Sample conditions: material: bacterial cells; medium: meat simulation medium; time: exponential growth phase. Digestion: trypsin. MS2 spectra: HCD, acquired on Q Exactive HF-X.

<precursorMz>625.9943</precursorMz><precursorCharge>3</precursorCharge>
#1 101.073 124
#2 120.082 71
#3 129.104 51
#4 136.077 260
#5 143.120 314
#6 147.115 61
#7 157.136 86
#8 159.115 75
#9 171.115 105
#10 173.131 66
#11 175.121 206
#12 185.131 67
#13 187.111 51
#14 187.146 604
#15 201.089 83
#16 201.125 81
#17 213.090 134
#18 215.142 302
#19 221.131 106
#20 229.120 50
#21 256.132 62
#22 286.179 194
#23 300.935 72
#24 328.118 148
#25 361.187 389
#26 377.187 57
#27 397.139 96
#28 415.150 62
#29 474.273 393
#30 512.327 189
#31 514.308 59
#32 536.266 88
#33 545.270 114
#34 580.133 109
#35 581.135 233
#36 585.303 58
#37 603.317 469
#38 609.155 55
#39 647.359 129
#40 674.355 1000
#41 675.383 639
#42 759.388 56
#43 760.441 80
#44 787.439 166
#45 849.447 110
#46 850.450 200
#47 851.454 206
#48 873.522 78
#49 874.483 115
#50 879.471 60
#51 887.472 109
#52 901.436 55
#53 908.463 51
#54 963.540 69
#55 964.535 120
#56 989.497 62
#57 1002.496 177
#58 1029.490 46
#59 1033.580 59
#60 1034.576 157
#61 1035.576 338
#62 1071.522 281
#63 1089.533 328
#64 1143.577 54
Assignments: y1 +R (175.121), y3 +GE (361.187), y4 +L (474.273), y5 +E (603.317), y6 +A (674.355), y7 +L (787.439), y9 +DS (989.497), b4 (512.327), b7 +YPD (887.472), b8 +D (1002.496), b9 +S (1089.533), b9++ (545.270), y5-H2O (585.303), b9-H2O (1071.522), b9-H2O++ (536.266), LG-CO internal (143.120), LA-CO internal (157.136), LG internal (171.115), SL-CO internal (173.131), LA internal (185.131), AE internal (201.089), SL internal (201.125), PD internal (213.090), PDD internal (328.118), PDDS internal (415.150), Y immonium (136.077)
Best candidate: LRLEYPDDSLAELGER
Posterior probability: 99%
PTMs: none; Elemental formula: C81H130N22O29; Explained intensity: 52%; Cleavages seen: 9 of 15; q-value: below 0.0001; Precursor neutral mass: 1874.961 Da; Residues whose order the peaks leave open: L1-E4, Y5-D7, G14-E15